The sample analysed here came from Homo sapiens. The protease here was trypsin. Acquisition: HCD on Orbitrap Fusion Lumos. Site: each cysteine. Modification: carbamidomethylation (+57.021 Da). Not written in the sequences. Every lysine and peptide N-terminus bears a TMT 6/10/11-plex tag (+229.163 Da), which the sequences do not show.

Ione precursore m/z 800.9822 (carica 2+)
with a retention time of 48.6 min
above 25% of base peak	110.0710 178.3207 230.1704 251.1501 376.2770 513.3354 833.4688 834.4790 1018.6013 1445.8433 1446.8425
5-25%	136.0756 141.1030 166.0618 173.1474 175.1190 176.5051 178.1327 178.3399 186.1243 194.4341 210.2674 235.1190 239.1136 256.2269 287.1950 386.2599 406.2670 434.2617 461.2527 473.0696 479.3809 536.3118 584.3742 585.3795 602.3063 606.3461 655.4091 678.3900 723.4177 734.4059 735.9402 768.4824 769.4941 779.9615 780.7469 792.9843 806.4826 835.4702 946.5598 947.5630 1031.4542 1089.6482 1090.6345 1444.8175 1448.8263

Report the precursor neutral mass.
Using (m/z − 1.00728) × 2, the mass is 1599.950 Da.

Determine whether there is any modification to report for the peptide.
The answer is no.

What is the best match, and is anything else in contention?
GFTAAGVLAAHK (confidence 99%)

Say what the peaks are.
Imm-H (110.0710); tag ion (230.1704); b1 (287.1950); y1 (376.2770); a2 (406.2670); b2 (434.2617); y2 (513.3354); y3 (584.3742); b4 (606.3461); y4 (655.4091); b6 (734.4059); b7 (833.4688); b8 (946.5598)